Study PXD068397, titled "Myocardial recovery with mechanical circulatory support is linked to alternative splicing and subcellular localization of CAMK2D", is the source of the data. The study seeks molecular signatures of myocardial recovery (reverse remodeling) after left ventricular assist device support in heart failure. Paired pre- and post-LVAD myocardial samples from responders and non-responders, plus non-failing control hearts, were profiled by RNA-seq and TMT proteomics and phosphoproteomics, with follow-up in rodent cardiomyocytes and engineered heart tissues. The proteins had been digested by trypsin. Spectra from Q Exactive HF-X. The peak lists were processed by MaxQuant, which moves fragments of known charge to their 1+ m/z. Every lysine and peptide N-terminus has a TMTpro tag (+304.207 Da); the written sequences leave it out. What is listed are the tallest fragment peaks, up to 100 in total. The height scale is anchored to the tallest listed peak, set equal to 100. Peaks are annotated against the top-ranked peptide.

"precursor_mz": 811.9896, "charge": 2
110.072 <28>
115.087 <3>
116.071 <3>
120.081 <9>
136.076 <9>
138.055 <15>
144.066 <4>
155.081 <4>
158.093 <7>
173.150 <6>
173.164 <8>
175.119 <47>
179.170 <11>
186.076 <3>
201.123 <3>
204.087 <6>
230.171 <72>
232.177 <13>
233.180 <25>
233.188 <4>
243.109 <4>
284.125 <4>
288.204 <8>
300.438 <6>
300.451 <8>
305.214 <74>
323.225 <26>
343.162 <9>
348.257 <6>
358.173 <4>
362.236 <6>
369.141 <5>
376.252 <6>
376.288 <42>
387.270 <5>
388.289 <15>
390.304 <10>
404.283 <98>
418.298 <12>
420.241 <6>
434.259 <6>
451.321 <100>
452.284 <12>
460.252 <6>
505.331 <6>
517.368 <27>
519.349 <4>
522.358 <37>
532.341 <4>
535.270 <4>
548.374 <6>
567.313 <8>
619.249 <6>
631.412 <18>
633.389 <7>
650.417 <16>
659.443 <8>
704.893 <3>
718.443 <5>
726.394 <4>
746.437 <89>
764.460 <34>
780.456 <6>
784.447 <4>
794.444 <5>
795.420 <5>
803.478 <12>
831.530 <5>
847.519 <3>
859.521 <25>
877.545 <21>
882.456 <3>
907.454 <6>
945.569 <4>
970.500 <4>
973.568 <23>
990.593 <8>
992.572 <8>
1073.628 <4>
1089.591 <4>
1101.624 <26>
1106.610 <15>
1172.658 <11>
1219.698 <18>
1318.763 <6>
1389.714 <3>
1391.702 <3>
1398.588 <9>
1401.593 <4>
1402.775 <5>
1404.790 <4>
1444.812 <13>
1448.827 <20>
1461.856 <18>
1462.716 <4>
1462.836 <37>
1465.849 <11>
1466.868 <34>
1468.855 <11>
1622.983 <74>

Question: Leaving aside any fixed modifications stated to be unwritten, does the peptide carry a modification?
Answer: None to report.

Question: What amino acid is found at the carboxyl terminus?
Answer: Lysine, symbol K.

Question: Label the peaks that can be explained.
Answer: 243.109 -> internal NQ | 305.214 -> cleaved tag | 343.162 -> internal LND | 376.288 -> a1 | 404.283 -> b1 | 451.321 -> y1 | 505.331 -> y2-NH3 | 517.368 -> b2 | 522.358 -> y2 | 631.412 -> b3 | 633.389 -> y3-NH3 | 650.417 -> y3 | 718.443 -> a4 | 746.437 -> b4 | 764.460 -> y4 | 803.478 -> p-NH3++ | 831.530 -> a5 | 859.521 -> b5 | 877.545 -> y5 | 945.569 -> a6 | 973.568 -> b6 | 992.572 -> y6 | 1073.628 -> a7 | 1089.591 -> y7-NH3 | 1101.624 -> b7 | 1106.610 -> y7 | 1172.658 -> b8 | 1219.698 -> y8 | 1622.983 -> p

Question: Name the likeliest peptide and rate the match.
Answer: {"VLNDINQAK": "99%"}

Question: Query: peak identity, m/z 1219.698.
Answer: m/z 1219.698, ion y8, the last 8 residues (LNDINQAK), charge 1+.

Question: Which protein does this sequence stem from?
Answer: Peroxisomal carnitine O-octanoyltransferase (CROT, Q9UKG9), residues 376 to 384.